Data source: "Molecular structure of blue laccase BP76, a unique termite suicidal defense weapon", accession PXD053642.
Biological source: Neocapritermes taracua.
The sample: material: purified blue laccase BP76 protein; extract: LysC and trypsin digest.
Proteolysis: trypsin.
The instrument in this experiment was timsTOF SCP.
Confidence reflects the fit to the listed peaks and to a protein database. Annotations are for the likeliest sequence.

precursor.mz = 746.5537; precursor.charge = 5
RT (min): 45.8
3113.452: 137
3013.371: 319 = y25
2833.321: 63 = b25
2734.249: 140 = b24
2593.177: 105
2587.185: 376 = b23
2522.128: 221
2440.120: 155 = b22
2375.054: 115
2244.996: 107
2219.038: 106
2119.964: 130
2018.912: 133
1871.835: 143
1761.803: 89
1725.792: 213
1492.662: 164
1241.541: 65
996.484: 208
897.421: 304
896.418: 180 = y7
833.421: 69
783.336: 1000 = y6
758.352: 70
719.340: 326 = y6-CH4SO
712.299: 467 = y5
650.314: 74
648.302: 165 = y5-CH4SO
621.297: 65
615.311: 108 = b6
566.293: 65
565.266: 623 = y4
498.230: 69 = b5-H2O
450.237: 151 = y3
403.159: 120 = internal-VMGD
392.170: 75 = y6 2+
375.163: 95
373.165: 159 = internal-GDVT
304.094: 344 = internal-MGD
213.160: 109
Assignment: IVMGDVTPASDLHHPFHLHGYDFFVIAM(ox)DQFR - fairly confident, 90%
Formula: C172H246N44O46S2
Bond coverage: 10 of 31
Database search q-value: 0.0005
Measured neutral mass: 3727.732 Da
Residues whose order the peaks leave open: I1-V6, P8-D22, Q30-R32